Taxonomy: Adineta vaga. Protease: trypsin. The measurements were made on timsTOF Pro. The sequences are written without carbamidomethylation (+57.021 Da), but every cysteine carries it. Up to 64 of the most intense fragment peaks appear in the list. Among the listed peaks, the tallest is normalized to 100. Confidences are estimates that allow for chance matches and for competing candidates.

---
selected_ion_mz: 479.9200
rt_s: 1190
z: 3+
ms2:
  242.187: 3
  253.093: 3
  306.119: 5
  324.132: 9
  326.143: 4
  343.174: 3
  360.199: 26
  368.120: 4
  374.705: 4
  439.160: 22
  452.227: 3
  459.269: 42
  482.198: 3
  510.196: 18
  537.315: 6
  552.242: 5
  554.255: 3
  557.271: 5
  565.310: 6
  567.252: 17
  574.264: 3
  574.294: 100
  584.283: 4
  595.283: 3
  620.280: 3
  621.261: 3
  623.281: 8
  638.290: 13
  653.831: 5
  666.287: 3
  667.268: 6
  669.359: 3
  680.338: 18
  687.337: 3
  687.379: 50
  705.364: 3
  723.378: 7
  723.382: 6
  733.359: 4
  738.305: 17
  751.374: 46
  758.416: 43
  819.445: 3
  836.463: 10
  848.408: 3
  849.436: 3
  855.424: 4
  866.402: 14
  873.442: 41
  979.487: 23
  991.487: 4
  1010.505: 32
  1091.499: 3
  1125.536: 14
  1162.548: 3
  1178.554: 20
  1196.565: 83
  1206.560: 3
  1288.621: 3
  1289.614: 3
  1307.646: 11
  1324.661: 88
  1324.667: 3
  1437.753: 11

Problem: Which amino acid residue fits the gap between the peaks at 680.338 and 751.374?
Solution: The match is alanine (A): gap 71.036, residue mass 71.037.

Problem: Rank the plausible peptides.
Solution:
#1 LKADHDALDVANR, near certain, 99%

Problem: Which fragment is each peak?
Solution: 242.187 = b2; 253.093 = int DH; 324.132 = int ADH; 343.174 = y3-NH3; 360.199 = y3; 368.120 = int DHD; 439.160 = int ADHD; 452.227 = int KADH; 459.269 = y4; 537.315 = a5; 557.271 = y5-NH3; 565.310 = b5; 574.294 = y5; 653.831 = y12-H2O^2; 680.338 = b6; 687.379 = y6; 723.378 = a7; 733.359 = b7-H2O; 751.374 = b7; 758.416 = y7; 873.442 = y8; 979.487 = b9; 1010.505 = y9; 1125.536 = y10; 1178.554 = y11-H2O; 1196.565 = y11; 1307.646 = y12-NH3; 1324.661 = y12; 1437.753 = parent